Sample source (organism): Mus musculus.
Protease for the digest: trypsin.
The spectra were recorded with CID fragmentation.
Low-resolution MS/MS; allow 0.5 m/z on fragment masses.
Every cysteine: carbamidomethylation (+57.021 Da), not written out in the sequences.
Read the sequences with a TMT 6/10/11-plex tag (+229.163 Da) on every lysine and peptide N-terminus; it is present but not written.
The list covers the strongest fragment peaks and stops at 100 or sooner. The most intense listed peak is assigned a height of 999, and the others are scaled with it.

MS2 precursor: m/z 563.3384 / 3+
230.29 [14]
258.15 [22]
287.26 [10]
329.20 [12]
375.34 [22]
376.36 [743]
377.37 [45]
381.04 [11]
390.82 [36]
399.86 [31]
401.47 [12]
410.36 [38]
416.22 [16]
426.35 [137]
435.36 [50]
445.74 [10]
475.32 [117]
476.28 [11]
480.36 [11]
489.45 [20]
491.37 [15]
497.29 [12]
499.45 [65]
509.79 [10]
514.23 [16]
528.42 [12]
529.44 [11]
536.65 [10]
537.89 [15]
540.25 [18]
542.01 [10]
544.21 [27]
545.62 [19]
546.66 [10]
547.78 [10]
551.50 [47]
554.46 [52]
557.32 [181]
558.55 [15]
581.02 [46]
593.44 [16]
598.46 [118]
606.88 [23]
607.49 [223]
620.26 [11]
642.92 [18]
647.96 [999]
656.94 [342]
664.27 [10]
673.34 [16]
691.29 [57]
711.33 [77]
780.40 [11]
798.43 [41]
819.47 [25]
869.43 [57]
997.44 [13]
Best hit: GPLTISAQESVK 0.99
Modified residues: only the fixed ones
Elemental formula: C69[13C]8H132N16[15N]2O23
Precursor mass error: +0.7 ppm
Share of listed intensity explained: 85%
Backbone bonds with an ion: 6 of 11
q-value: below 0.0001
Order taken from the database: G1-I5, E9-S10
Annotated peaks:
y1 376.36
y2 475.32
y4 691.29
y5 819.47
y5++ 410.36
y7++ 489.45
b5 711.33
b6 798.43
b6++ 399.86
b7 869.43
b7++ 435.36
b8++ 499.45
b10++ 607.49
b11++ 656.94
y3-H2O 544.21
b6-H2O++ 390.82
b7-H2O++ 426.35
b11-H2O++ 647.96
b4 or b10-H2O++ 598.46
precursor-H2O+++ 557.32
y1 isotope 377.37
y2 isotope 476.28